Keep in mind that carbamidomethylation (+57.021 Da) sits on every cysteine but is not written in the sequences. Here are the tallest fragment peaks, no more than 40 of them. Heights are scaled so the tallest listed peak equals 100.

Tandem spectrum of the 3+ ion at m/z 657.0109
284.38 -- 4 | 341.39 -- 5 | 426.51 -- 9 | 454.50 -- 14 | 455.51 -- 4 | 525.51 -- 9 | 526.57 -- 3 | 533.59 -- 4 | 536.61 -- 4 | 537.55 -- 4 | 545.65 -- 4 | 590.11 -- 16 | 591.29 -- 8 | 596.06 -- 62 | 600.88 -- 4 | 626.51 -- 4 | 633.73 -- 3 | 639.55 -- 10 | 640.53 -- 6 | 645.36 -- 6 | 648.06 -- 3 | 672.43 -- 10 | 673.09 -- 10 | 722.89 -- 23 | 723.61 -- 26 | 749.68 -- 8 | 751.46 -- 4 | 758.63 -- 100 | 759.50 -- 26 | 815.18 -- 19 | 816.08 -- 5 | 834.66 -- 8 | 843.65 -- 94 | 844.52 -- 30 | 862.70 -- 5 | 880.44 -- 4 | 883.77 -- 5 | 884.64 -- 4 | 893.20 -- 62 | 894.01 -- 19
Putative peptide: ALVGIATYDSAVHFYSVR [0.90]
PTMs: none
Molecular formula: C91H137N23O26
Intensity explained: 67%
Protein match: COP-II coat subunit (CHLRE_01g035850v5, A0A2K3E722)
Location: 516-533
Organism: Chlamydomonas reinhardtii
Observed mass: 1968.011 Da
Assignments:
- 284.38: b3
- 341.39: b4
- 426.51: a5
- 454.50: b5
- 455.51: b5 13C
- 525.51: b6
- 526.57: b6 13C
- 533.59: y9^2+
- 596.06: y16^3+
- 626.51: b7
- 672.43: y11^2+
- 722.89: y12^2+
- 758.63: y13^2+
- 815.18: y14^2+
- 834.66: y15-H2O^2+
- 843.65: y15^2+
- 893.20: y16^2+

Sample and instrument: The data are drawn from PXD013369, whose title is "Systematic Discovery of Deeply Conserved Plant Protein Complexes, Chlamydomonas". Organism(s): Chlamydomonas reinhardtii. Sample details: run type: fraction series; material: whole cells; fraction: 50. The digesting enzyme was trypsin. Fragmentation was carried out by CID. Fragments were measured at unit resolution, so match them within 0.5 m/z.